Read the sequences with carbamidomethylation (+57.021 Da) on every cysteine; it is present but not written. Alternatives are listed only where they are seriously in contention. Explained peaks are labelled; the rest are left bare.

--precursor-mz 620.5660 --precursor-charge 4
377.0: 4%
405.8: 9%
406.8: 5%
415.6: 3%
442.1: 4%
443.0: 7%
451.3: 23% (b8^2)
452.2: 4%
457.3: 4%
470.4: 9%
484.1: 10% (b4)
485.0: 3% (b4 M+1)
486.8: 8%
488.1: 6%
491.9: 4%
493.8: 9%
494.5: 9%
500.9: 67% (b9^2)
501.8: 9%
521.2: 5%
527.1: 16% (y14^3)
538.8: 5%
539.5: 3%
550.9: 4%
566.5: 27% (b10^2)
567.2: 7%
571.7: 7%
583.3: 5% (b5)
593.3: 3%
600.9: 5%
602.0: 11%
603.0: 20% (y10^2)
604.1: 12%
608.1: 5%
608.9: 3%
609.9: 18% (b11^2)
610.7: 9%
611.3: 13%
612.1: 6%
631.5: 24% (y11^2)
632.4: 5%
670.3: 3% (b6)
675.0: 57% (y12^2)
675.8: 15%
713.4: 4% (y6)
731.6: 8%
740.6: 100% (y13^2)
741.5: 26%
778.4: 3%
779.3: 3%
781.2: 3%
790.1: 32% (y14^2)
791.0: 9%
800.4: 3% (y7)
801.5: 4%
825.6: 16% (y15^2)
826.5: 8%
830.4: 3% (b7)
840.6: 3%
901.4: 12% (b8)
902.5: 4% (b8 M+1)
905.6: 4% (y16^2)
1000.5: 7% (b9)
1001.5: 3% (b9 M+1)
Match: RPTEVSCAVMSGQYLSPAELKR
Certainty: 0.99
Bonds covered: 11 of 21
Protein match: Uncharacterized protein (CHLRE_06g272850v5, A8HVP7)
Residues: 154-175
Protein's organism: Chlamydomonas reinhardtii
Order not fixed by the main ion series: R1-E4, Q13-L15, P17-R22

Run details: Derived from Chlamydomonas reinhardtii. Sample conditions: run type: fraction series; strain: UTEX 2337 (cell wall-less); material: whole cells; extract: nuclear extract (CelLytic PN kit); method: size exclusion fractionation (BioSep-SEC-s4000), Orbitrap Fusion; fraction: 14. Proteins were subjected to digestion with trypsin. MS2 resolution: low (0.5 m/z tolerance).